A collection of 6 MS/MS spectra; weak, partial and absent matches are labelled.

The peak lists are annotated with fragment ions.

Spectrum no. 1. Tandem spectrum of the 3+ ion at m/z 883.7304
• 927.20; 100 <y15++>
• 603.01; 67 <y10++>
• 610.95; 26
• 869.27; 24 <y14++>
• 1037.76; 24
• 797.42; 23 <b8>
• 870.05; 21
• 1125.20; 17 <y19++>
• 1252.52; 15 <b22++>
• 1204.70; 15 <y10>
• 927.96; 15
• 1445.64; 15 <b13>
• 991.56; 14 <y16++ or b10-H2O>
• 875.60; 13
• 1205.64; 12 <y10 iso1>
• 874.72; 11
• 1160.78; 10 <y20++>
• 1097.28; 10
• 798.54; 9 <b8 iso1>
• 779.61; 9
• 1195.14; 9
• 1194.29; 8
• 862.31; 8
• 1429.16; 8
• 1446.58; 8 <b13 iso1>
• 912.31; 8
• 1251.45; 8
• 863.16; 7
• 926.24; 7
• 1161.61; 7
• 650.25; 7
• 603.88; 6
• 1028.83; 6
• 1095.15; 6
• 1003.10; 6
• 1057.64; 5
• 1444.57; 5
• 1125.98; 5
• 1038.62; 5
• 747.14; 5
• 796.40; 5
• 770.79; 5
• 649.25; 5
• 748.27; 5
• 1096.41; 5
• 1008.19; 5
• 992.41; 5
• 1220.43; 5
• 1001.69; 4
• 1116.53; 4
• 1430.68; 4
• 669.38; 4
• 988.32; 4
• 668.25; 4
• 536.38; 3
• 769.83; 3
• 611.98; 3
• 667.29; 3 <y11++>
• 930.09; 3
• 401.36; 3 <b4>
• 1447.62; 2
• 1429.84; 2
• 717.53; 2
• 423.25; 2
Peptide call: SIEAGPLEDPM(ox)C(cam)EPPEEVFEMVK
Estimated probability: 90%
Theoretical neutral mass: 2648.1696 Da | Mass error: -0.1 ppm | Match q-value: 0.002

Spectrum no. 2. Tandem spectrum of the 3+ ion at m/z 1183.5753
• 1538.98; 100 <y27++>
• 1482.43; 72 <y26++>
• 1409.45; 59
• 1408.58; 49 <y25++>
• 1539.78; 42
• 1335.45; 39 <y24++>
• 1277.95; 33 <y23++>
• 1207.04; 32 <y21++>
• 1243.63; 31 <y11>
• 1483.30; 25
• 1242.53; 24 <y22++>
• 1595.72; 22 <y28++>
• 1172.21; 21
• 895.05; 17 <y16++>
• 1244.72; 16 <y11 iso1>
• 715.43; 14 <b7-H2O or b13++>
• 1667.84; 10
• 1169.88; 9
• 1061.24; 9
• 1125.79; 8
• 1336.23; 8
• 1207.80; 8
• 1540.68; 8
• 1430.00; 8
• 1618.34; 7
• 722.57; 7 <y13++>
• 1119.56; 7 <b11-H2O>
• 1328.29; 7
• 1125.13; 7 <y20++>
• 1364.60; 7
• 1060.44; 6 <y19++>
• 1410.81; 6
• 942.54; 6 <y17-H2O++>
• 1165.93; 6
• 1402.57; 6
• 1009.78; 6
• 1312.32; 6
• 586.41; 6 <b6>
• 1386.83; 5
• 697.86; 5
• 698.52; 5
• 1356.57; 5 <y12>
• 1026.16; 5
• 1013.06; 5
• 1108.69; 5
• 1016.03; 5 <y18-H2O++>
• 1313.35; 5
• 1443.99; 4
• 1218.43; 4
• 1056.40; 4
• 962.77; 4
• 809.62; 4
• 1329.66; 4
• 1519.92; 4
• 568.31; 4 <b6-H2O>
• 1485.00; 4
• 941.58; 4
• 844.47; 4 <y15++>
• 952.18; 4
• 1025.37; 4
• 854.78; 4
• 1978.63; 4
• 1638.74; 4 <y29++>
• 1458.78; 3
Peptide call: TNGSIIFFDAAYEAFITDESLPHSIYELEGAK
Estimated probability: 99%
Theoretical neutral mass: 3547.7035 Da | Mass error: +0.2 ppm | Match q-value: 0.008

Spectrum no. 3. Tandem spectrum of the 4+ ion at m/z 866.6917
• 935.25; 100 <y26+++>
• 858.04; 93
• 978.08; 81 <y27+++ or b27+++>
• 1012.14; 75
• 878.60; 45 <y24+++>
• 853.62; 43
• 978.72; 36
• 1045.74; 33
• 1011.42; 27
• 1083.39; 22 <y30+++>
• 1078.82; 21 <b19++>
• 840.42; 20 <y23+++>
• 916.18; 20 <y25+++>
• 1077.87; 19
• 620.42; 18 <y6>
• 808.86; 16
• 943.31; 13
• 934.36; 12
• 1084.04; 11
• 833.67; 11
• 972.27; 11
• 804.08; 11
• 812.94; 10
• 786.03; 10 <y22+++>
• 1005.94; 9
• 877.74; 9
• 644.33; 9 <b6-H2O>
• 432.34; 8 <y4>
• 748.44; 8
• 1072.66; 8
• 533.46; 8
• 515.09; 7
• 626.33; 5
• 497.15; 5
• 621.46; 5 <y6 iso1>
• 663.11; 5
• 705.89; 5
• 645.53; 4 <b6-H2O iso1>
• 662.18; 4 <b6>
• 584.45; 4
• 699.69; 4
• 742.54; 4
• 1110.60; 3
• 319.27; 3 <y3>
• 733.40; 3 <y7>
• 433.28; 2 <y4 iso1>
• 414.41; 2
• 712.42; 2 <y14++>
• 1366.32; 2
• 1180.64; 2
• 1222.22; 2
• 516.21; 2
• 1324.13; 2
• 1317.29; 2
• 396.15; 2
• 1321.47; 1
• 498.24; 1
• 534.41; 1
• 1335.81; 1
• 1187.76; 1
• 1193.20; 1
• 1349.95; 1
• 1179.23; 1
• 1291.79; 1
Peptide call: DTNTTEGINYLQQIQAHIDKFGVGSISTISGR
Estimated probability: 98%
Theoretical neutral mass: 3462.7379 Da | Mass error: -0.1 ppm | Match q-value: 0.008

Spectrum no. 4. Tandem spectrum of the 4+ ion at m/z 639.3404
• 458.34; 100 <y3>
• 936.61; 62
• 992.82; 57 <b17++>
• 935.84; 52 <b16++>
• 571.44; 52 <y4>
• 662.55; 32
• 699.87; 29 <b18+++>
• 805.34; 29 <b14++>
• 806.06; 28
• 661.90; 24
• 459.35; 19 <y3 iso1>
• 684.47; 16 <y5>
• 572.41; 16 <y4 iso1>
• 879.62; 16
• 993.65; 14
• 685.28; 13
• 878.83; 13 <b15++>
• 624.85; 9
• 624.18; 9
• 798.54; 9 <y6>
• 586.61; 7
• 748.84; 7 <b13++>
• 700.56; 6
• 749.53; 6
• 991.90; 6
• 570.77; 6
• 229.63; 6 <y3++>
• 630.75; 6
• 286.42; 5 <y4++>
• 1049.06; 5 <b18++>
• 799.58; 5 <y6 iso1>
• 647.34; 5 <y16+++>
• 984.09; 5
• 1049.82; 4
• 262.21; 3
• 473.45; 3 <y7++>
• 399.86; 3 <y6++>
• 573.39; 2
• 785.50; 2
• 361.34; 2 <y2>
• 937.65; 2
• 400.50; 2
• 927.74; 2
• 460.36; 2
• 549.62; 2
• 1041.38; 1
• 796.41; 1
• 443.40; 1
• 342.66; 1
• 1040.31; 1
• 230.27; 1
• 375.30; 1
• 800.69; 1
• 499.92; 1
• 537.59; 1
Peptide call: IAFFHHTPFPSVDIFNILPWR
Estimated probability: 90%
Theoretical neutral mass: 2553.3321 Da | Mass error: +0.1 ppm | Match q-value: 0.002

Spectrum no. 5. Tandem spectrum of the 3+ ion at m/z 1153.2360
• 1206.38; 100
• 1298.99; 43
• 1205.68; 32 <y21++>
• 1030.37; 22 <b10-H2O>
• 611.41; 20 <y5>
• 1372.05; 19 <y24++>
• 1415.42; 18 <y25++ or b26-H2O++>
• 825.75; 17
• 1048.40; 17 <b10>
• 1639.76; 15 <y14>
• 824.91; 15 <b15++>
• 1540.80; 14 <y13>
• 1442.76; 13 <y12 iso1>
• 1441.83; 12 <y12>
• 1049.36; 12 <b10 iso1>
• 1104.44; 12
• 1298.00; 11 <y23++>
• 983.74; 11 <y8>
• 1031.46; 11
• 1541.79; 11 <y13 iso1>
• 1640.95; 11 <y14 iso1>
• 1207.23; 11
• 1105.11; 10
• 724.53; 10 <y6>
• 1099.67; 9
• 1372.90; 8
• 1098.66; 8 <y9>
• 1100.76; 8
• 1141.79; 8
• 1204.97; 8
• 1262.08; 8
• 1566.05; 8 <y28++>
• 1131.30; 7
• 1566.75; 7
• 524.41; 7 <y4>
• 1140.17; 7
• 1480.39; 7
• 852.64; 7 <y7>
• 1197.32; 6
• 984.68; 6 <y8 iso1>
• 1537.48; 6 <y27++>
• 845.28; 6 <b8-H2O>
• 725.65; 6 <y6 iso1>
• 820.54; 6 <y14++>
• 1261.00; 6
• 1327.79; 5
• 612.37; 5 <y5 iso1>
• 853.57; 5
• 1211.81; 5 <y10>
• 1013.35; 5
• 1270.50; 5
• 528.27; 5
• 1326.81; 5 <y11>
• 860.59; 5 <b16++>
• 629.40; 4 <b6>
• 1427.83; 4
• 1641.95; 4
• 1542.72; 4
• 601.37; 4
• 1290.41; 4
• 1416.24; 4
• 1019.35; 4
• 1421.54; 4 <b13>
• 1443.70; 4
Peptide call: TPEGDESFGQPLYNLAVVVDDIDMQISHVIR
Estimated probability: 99%
Theoretical neutral mass: 3456.6871 Da | Mass error: -0.3 ppm | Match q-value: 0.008

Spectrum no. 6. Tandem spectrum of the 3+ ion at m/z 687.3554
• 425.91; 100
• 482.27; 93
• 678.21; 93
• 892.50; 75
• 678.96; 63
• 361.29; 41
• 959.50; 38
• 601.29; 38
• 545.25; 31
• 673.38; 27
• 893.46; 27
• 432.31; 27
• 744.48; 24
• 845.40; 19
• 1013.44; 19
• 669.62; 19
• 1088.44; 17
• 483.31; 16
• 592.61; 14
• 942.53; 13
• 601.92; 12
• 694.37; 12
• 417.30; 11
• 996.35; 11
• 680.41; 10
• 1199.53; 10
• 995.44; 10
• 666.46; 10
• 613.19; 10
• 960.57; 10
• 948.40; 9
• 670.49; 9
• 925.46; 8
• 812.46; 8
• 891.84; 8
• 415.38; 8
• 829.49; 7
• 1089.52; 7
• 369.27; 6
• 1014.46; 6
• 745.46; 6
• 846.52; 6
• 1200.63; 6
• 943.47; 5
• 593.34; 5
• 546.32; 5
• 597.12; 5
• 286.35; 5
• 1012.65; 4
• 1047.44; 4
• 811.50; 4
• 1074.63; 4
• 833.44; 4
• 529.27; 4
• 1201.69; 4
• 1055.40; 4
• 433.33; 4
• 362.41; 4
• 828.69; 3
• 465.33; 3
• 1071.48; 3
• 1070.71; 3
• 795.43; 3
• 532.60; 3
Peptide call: none found

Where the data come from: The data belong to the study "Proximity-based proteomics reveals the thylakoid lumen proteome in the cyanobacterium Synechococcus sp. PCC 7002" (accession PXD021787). Organisms in this study: Synechococcus sp. and Picosynechococcus sp. PCC 7002. Proteolysis was carried out with trypsin. Spectrometer: Q Exactive HF-X. Low-resolution MS/MS; allow 0.5 m/z on fragment masses.